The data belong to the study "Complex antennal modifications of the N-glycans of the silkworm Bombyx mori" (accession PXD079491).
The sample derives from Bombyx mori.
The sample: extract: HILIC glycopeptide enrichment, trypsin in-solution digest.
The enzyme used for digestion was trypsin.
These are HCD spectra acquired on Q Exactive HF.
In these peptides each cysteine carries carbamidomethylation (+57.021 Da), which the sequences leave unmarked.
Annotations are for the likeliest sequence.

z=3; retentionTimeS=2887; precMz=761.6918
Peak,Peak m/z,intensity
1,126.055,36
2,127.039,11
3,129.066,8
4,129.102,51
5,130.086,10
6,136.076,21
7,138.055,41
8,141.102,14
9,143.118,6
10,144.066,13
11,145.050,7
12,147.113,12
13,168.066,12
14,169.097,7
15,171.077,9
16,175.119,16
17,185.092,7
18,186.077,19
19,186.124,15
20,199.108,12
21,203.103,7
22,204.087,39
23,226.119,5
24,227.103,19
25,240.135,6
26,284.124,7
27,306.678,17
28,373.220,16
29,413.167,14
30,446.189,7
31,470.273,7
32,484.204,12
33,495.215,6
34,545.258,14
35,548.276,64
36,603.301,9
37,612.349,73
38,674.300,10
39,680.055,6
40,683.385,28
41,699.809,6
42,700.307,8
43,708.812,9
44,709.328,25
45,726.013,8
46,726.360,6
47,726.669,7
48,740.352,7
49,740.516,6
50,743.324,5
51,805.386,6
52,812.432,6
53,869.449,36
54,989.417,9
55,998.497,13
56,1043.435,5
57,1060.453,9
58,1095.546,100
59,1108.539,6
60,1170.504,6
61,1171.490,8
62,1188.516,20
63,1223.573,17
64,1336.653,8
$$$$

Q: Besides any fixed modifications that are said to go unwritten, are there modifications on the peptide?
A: No.

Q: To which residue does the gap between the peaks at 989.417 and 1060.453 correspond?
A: The gap equals 71.036 and corresponds to alanine (A), which has a residue mass of 71.037.

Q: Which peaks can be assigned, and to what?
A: {"175.119": "y1 +R", "373.220": "y3 +PT", "612.349": "y6 +PAA", "306.678": "y6^2", "683.385": "y7 +A", "812.432": "y8 +E", "869.449": "y9 +G", "998.497": "y10 +E", "1095.546": "y11 +P", "548.276": "y11^2", "805.386": "y17^2", "203.103": "b2 +TT", "446.189": "b4 +EN", "545.258": "b5 +V", "674.300": "b6 +E", "989.417": "b10", "1060.453": "b11 +A", "1188.516": "b12 +Q", "603.301": "y12-H2O^2", "185.092": "b2-H2O", "743.324": "b7-H2O", "1043.435": "b11-NH3", "1170.504": "b12-H2O", "1171.490": "b12-NH3", "129.066": "GA internal", "141.102": "AP-CO internal", "169.097": "AP internal", "199.108": "PT internal", "226.119": "QP internal", "227.103": "PE internal", "240.135": "APA internal", "284.124": "PEG internal", "413.167": "PEGE internal", "484.204": "PEGEA internal"}

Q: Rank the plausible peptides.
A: TTENVESGNGAQPEGEAPAAPTR (0.99)

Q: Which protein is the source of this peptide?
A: Aquaporin AQPAe.a (692464, A0A8R2G926), residues 5 to 27.

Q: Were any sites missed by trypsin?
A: Zero.